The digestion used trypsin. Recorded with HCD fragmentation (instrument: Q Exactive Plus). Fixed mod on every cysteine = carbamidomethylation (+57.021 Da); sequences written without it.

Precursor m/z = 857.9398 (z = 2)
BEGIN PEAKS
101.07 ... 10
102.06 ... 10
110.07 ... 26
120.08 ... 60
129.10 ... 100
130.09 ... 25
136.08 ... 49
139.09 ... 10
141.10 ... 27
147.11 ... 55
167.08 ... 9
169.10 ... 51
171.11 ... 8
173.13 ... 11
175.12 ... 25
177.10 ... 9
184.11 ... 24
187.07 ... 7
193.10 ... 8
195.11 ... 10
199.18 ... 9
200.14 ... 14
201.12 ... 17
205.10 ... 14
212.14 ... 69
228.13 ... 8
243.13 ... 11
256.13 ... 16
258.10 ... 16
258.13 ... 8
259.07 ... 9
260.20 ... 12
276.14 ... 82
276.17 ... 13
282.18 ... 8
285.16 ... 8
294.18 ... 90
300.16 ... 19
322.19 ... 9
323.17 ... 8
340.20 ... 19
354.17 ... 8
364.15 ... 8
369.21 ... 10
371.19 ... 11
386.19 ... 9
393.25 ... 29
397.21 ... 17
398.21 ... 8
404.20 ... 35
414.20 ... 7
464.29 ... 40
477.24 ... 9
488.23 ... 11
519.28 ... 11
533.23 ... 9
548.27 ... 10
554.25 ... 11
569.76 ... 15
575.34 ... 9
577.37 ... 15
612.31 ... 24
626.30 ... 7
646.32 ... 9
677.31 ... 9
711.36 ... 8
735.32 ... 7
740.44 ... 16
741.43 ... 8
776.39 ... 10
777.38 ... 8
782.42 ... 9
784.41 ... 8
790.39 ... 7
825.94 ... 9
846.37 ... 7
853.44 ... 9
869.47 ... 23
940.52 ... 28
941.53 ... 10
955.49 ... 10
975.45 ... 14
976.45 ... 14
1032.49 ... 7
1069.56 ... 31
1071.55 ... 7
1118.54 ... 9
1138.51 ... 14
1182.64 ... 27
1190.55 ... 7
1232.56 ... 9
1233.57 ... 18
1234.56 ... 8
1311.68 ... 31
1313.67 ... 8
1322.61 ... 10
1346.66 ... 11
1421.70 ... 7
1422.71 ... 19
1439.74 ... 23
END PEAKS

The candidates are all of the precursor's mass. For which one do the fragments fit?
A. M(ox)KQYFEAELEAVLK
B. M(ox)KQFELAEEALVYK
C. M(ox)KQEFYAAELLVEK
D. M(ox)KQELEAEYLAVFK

M(ox)KQELEAEYLAVFK, option D. Ion types: b and y; matched: 7 for A, 6 for B, 8 for C and 25 for D.

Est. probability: 99%
Assignments: imm(Q) at 101.07; imm(E) at 102.06; imm(F) at 120.08; y1-H2O at 129.10; y1-NH3 at 130.09; imm(Y) at 136.08; y1 at 147.11; int AV at 171.11; b2-CH4SO at 212.14; int EL at 243.13; b2-H2O at 258.13; b2 at 276.14; y2-H2O at 276.17; y2 at 294.18; b3-CH4SO at 340.20; int AEY at 364.15; int QEL at 371.19; b3-H2O at 386.19; y3 at 393.25; b3 at 404.20; y4 at 464.29; int AEYL at 477.24; b8^2 at 488.23; b4 at 533.23; b9^2 at 569.76; y5 at 577.37; b10^2 at 626.30; b5 at 646.32; b12^2 at 711.36; y6 at 740.44; y13^2 at 784.41; parent-CH4SO^2 at 825.94; y7 at 869.47; y8 at 940.52; b8 at 975.45; b8 M+1 at 976.45; y9 at 1069.56; b9 at 1138.51; y10 at 1182.64; b10-H2O at 1233.57; b10-NH3 at 1234.56; y11 at 1311.68; b11 at 1322.61; b12 at 1421.70; y12-NH3 at 1422.71; y12 at 1439.74